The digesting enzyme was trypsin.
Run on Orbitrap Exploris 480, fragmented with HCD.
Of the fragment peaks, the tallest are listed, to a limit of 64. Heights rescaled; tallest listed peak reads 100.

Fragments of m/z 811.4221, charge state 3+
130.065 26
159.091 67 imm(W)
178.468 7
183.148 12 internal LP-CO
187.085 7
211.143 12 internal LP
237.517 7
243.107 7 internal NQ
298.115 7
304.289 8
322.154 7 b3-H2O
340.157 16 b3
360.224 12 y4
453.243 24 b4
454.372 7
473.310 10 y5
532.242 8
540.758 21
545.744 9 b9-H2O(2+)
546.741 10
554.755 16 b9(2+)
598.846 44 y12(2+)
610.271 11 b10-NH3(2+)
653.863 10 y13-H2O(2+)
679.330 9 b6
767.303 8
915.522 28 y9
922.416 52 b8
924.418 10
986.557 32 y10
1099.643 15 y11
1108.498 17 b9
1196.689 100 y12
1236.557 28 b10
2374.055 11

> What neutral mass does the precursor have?
The calculation (m/z − 1.00728) × 3 returns 2431.244 Da.

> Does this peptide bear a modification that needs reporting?
No, there is none to report.

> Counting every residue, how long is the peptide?
It has 22 residues.

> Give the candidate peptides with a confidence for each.
#1 TTHLPEENWQPLANQTVLAAAK [0.99]

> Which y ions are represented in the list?
y4, y5, y9, y10, y11 and y12.

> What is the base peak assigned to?
Assignment for m/z 1196.689: y12, i.e. the last 12 residues (PLANQTVLAAAK), charge 1+.